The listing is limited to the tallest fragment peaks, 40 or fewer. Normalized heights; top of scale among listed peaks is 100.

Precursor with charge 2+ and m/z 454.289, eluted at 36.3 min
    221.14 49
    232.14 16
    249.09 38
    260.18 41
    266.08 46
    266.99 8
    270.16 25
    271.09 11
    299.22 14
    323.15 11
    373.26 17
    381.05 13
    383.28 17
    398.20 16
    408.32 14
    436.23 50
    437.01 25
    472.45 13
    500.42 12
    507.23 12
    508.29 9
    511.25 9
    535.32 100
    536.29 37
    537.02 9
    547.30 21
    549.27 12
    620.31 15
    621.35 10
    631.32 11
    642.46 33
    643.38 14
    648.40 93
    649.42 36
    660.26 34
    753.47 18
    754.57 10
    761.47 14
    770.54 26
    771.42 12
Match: HQGIVLLK
Conf.: firm
Formula: C42H74N12O10
Theoretical neutral mass: 906.5651 Da
Share of listed intensity explained: 64%
Backbone bonds with an ion: 7 of 7
Measured neutral mass: 906.563 Da
Annotation: 260.18 = y2, 373.26 = y3, 472.45 = y4, 642.46 = y6, 770.54 = y7, 266.08 = b2, 323.15 = b3, 436.23 = b4, 535.32 = b5, 648.40 = b6, 761.47 = b7, 753.47 = y7-NH3, 249.09 = b2-NH3, 631.32 = b6-NH3, 536.29 = b5 isotope, 643.38 = y6 isotope, 649.42 = b6 isotope, 754.57 = y7-NH3 isotope, 771.42 = y7 isotope

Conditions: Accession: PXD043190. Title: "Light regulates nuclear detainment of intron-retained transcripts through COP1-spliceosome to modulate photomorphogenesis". The analysed material came from Arabidopsis thaliana. Sample conditions: genotype: DCS5 overexpression (YFP tag); treatment: immunoprecipitation bait DCS5 (YFP tag). Digestion protease: trypsin. Fragment spectra were generated by HCD and measured on Orbitrap Fusion. Low-resolution MS/MS; allow 0.5 m/z on fragment masses.